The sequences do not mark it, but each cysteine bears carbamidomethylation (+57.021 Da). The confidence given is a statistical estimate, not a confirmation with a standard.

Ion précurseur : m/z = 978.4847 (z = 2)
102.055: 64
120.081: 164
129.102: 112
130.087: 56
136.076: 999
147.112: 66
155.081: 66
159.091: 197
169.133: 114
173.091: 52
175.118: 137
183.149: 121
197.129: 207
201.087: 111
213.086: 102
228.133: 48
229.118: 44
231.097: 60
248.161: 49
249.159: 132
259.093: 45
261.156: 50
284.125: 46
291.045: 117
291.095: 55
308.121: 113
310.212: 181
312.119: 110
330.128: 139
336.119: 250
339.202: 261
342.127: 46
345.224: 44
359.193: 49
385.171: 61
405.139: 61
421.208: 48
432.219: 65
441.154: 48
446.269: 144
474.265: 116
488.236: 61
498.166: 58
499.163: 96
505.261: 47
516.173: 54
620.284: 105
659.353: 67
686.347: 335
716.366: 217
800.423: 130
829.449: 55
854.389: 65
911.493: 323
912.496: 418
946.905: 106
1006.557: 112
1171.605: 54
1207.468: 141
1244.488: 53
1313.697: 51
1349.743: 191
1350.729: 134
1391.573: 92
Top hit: EAEEALAAAEAALGGGLGNNK - secure, 99%
Mods: none; Theoretical neutral mass: 1954.9596 Da; Bonds covered: 9 of 20; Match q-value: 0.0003; Protein match: Uncharacterized protein (PHATRDRAFT_49618, B7GB85); Residues: 67-87
Peak annotations: 102.06 [a1]; 129.10 [y1-H2O]; 130.09 [y1-NH3]; 147.11 [y1]; 173.09 [a2]; 201.09 [b2]; 261.16 [y2]; 312.12 [b3-H2O]; 330.13 [b3]; 432.22 [y4]; 659.35 [y7]; 716.37 [y8]; 829.45 [y9]; 1171.61 [y13]

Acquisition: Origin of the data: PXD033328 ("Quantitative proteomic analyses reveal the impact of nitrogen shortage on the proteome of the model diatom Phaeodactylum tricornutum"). In terms of species, the sample is from Phaeodactylum tricornutum. Experimental condition: strain: Pt1 CCMP2561; material: cells; time: 7 days. Proteins were digested with trypsin. Recorded with HCD fragmentation (instrument: Q Exactive HF).